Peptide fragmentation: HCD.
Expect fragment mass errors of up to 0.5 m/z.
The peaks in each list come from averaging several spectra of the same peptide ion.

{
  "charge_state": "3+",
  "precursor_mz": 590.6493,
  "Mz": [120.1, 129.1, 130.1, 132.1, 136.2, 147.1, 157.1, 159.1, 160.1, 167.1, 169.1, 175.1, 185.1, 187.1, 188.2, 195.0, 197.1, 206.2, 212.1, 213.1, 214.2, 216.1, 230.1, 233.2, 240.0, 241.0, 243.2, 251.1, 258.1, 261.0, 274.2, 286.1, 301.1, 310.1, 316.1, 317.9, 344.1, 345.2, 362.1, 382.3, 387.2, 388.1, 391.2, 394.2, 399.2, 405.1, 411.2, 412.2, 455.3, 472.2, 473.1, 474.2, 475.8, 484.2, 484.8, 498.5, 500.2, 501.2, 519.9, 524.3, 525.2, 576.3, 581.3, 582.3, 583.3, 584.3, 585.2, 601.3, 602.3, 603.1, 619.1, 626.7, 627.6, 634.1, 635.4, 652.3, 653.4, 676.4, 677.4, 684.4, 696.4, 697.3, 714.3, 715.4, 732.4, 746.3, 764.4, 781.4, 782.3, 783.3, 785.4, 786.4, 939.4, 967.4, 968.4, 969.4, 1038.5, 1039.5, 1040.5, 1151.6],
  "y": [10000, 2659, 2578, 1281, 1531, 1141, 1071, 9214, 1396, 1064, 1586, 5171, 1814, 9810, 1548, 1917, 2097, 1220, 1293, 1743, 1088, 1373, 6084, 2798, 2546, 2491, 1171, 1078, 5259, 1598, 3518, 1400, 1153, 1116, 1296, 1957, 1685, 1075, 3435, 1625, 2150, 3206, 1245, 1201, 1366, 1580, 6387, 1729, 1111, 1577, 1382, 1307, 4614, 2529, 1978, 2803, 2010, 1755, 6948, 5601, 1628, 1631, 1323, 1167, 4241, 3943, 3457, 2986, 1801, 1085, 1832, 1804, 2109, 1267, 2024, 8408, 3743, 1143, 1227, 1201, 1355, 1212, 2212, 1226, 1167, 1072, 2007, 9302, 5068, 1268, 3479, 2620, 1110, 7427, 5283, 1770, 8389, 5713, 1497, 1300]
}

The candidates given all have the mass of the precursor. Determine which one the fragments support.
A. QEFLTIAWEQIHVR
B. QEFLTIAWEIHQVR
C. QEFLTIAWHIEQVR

Option A. A count of matched b and y ions gives 19 for A, 17 for B and 16 for C.

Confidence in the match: 99%
Identified fragments: immonium F 120.1, y1-H2O 157.1, immonium W 159.1, y1 175.1, y3^2 206.2, a2 230.1, b2-H2O 240.0, b2 258.1, y2 274.2, b3-H2O 387.2, b3-NH3 388.1, y6^2 391.2, y3-NH3 394.2, b3 405.1, y3 411.2, y3+i 412.2, y7^2 484.2, b4-H2O 500.2, y8^2 519.9, y4 524.3, y4+i 525.2, y9^2 576.3, b5-H2O 601.3, y5 652.3, y5+i 653.4, b6 732.4, y6-NH3 764.4, y6 781.4, y6+i 782.3, y7 967.4, y7+i 968.4, y8 1038.5, y8+i 1039.5, y9 1151.6